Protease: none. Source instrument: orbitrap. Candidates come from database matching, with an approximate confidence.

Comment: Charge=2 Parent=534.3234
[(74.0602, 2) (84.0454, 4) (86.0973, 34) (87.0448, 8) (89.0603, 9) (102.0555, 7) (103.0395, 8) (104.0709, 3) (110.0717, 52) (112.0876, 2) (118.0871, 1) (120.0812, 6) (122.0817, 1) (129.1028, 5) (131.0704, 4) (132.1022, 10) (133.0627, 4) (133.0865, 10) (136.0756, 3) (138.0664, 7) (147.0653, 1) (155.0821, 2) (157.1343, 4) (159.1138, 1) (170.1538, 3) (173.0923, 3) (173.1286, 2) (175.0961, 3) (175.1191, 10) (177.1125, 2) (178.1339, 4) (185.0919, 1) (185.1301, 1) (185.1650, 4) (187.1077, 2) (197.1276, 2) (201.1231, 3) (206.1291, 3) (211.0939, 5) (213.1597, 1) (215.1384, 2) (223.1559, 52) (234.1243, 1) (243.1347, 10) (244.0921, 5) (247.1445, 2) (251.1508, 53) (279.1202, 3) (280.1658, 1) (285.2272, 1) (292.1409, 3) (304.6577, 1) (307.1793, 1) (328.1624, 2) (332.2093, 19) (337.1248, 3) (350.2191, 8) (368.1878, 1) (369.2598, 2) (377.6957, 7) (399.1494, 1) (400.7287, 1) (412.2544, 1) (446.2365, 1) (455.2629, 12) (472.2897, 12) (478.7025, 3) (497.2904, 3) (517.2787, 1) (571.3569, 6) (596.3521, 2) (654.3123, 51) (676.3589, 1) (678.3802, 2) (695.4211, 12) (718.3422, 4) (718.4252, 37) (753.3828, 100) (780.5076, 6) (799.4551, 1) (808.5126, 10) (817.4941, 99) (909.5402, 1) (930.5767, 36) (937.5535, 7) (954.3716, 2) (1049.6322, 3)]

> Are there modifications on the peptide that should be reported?
Modifications to report: none.

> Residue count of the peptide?
9 amino acid residues.

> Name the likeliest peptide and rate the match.
HLVFVPSLR
How sure: 0.99

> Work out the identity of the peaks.
817.49 is y7, 251.15 is b2, 110.07 is imm H, 223.16 is a2, 718.43 is y6, 930.58 is y8, 86.10 is imm L/I, 332.21 is b3-18, 472.29 is y4, 455.26 is y4-17, 175.12 is y1, 350.22 is b3, 120.08 is imm F, 571.36 is y5, 185.17 is internal LV-28, 497.29 is b4, 201.12 is internal SL, 173.13 is internal SL-28, 596.35 is b5, 197.13 is internal VP, 247.14 is internal VF, 112.09 is imm R-17, 185.09 is internal PS, 213.16 is internal LV